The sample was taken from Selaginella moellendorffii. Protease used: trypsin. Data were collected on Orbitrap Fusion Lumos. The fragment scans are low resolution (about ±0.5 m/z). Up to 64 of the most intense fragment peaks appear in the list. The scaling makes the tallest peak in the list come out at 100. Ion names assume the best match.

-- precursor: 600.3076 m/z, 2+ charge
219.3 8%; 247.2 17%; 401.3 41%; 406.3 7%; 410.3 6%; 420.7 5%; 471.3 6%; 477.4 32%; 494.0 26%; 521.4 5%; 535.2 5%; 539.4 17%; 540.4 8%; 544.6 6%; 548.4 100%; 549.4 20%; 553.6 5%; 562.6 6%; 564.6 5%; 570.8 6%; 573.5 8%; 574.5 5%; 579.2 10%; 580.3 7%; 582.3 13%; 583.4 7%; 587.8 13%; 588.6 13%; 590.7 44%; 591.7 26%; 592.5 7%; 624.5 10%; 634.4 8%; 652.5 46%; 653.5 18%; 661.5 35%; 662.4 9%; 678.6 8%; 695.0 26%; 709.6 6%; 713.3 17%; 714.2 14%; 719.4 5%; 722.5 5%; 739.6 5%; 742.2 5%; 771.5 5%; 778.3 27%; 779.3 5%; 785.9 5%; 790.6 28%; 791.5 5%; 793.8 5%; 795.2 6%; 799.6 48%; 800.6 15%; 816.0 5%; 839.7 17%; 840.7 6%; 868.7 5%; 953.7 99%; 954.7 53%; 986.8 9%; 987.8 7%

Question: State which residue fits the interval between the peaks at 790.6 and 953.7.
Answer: Difference 163.1, in line with tyrosine (Y) (residue mass 163.1).

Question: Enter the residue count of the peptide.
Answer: The peptide has 9 residues.

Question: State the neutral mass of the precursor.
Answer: Take the m/z, subtract 1.00728, multiply what remains by 2, and you get 1198.601 Da.

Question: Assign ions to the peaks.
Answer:
- 401.3: y(3) +PER
- 548.4: y(4) +F
- 661.5: y(5) +L
- 790.6: y(6) +E
- 953.7: y(7) +Y
- 477.4: y(7)(2+)
- 247.2: b(2) +FV
- 410.3: b(3) +Y
- 539.4: b(4) +E
- 652.5: b(5) +L
- 799.6: b(6) +F
- 521.4: b(4)-H2O
- 634.4: b(5)-H2O
- 219.3: a(2)
- 624.5: a(5)
- 771.5: a(6)
- 549.4: y(4) M+1
- 653.5: b(5) M+1
- 662.4: y(5) M+1
- 791.5: y(6) M+1
- 800.6: b(6) M+1
- 954.7: y(7) M+1

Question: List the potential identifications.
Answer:
- FVYELFPER (confident)

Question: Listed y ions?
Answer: y3, y4, y5, y6 and y7.

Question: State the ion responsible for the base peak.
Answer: The peak at m/z 548.4 is assigned to y(4), which represents the last 4 residues (FPER), charge 1+.